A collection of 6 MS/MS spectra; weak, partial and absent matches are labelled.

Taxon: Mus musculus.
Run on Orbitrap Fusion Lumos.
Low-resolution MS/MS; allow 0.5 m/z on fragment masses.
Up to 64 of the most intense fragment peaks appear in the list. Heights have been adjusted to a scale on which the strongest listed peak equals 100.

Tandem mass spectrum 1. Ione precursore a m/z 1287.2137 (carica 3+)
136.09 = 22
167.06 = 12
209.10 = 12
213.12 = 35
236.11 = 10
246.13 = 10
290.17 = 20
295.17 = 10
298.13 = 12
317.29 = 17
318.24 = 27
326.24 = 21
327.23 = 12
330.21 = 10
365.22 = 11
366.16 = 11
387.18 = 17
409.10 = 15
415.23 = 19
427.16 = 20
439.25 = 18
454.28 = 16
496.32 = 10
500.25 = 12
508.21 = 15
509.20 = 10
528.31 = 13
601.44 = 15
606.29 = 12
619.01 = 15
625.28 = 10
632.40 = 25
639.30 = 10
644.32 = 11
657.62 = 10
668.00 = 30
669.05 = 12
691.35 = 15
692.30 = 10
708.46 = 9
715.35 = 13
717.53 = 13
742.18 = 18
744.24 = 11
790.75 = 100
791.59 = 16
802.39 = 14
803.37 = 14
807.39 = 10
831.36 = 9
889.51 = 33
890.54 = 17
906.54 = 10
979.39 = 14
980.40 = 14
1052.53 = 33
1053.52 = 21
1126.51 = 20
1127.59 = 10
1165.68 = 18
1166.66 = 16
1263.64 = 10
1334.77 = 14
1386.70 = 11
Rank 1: unidentified

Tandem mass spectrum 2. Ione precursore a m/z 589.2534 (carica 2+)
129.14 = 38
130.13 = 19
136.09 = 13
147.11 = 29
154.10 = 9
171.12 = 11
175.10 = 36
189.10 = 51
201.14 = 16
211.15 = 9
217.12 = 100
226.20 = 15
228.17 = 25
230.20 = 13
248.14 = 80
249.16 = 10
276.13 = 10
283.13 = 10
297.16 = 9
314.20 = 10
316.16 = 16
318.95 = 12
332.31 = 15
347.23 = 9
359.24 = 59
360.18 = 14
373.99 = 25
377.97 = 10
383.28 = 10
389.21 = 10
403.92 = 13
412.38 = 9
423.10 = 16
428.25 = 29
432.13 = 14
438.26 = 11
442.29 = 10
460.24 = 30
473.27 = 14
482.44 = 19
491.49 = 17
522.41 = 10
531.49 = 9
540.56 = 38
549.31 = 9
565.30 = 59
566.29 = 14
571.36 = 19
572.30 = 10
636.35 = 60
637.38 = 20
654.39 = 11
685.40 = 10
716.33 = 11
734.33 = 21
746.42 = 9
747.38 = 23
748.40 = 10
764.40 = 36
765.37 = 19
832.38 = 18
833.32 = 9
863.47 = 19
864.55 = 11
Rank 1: SEVQAHS[Phospho]PSR
Certainty: 0.99
Peak annotations:
175.10,y1+ +R
359.24,y3+ +PS
332.31,y5++ +HS[Phospho]
734.33,y6+ +A
217.12,b2+ +SE
316.16,b3+ +V
428.25,y4-H3PO4+
565.30,y5-H3PO4+
636.35,y6-H3PO4+
716.33,y6-H2O+
764.40,y7-H3PO4+
863.47,y8-H3PO4+
189.10,a2+
540.56,precursor-H3PO4++
360.18,y3+ isotope
566.29,y5-H3PO4+ isotope
637.38,y6-H3PO4+ isotope
765.37,y7-H3PO4+ isotope
864.55,y8-H3PO4+ isotope

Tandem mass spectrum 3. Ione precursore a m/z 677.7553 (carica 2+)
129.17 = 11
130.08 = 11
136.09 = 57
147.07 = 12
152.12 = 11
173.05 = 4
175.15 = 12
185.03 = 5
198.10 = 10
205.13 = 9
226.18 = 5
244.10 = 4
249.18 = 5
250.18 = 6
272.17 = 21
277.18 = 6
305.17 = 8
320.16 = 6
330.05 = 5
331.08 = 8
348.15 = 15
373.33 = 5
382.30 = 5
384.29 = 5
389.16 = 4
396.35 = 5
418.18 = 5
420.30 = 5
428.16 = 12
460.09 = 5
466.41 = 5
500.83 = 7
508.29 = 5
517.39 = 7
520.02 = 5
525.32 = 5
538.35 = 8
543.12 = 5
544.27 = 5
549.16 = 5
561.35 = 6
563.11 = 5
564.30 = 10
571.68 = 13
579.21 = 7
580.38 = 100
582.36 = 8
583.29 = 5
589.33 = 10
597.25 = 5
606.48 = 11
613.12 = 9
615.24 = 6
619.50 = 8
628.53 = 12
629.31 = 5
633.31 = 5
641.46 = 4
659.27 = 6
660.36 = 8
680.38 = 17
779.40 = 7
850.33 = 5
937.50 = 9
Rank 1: S[Phospho]YSSATEEDSAK
Certainty: 0.90
Other possibilities: SYS[Phospho]SATEEDSAK (0.05)
The fragments leave the site open.
Peak annotations, taking the likeliest candidate:
147.07,y1+ +K
305.17,y3+ +SA
420.30,y4+ +D
549.16,y5+ +E
779.40,y7+ +TE
850.33,y8+ +A
937.50,y9+ +S
331.08,b2+ +S[Phospho]Y
418.18,b3+ +S
129.17,y1-H2O+
130.08,y1-NH3+
660.36,y6-H2O+
320.16,b3-H3PO4+
579.21,b6-H3PO4+
659.27,b6-H2O+
136.09,immonium Y

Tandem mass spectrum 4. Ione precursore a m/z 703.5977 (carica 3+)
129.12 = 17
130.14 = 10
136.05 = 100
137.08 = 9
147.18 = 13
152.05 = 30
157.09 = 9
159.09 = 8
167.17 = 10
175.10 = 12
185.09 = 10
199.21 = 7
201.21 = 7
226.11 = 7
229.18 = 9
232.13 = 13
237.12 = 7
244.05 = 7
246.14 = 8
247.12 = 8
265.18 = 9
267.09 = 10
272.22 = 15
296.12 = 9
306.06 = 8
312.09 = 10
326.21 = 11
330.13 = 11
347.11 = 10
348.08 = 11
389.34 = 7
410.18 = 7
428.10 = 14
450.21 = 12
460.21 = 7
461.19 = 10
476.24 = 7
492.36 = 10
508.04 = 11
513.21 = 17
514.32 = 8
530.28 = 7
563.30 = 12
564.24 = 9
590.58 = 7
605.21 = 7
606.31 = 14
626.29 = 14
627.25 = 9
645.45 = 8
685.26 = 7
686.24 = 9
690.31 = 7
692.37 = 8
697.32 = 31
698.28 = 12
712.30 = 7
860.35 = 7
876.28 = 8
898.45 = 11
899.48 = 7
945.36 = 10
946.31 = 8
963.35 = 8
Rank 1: HEMDLAYTSSS[Phospho]DESEDGR
Certainty: 0.50
Other possibilities: HEMDLAYTSS[Phospho]SDESEDGR (0.25); HEMDLAYTS[Phospho]SSDESEDGR (0.15); HEMDLAYT[Phospho]SSSDESEDGR (0.10)
The fragments leave the site open.
Peak annotations, taking the likeliest candidate:
175.10,y1+ +R
232.13,y2+ +G
347.11,y3+ +D
476.24,y4+ +E
563.30,y5+ +S
692.37,y6+ +E
267.09,b2+ +HE
513.21,b4+ +MD
626.29,b5+ +L
697.32,b6+ +A
860.35,b7+ +Y
157.09,y1-H2O+
330.13,y3-NH3+
876.28,y8-H3PO4+
963.35,y9-H3PO4+
136.05,immonium Y
514.32,b4+ isotope
698.28,b6+ isotope

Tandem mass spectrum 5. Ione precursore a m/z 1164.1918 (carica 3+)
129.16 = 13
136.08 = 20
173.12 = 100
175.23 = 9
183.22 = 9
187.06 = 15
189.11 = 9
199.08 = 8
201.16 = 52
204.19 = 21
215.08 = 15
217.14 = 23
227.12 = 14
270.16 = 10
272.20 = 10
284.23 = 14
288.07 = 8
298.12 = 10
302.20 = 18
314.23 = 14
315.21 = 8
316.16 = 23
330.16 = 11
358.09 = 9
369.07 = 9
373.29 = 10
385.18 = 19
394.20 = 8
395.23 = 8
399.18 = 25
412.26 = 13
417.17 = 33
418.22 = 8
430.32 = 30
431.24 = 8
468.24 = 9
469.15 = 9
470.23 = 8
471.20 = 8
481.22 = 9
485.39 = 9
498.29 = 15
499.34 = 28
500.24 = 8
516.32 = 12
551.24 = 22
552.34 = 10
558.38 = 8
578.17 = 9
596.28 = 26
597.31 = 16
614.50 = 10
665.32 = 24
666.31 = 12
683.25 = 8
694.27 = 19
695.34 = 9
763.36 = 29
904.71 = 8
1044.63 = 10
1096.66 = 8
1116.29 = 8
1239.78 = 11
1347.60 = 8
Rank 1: not identified

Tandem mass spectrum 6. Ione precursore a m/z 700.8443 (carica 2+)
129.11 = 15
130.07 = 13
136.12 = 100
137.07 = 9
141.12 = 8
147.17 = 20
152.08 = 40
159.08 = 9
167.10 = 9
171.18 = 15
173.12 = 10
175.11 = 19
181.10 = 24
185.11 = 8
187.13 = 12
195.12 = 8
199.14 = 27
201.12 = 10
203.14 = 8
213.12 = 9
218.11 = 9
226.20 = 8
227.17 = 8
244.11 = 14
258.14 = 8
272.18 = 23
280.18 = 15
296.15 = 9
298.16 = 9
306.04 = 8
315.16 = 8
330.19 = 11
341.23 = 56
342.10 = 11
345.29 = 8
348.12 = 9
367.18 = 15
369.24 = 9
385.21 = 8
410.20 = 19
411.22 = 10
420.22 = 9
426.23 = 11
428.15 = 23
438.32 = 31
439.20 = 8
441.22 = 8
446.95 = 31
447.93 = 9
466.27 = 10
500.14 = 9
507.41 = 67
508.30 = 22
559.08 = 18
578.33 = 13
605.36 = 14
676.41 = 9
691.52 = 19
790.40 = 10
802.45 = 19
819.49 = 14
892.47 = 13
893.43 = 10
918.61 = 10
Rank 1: ADPTVQLAPS[Phospho]PPK
Certainty: 0.99
Peak annotations:
147.17,y1+ +K
244.11,y2+ +P
341.23,y3+ +P
508.30,y4+ +S[Phospho]
605.36,y5+ +P
676.41,y6+ +A
187.13,b2+ +AD
385.21,b4+ +PT
129.11,y1-H2O+
226.20,y2-H2O+
227.17,y2-NH3+
507.41,y5-H3PO4+
578.33,y6-H3PO4+
691.52,y7-H3PO4+
819.49,y8-H3PO4+
918.61,y9-H3PO4+
367.18,b4-H2O+
466.27,b5-H2O+
159.08,a2+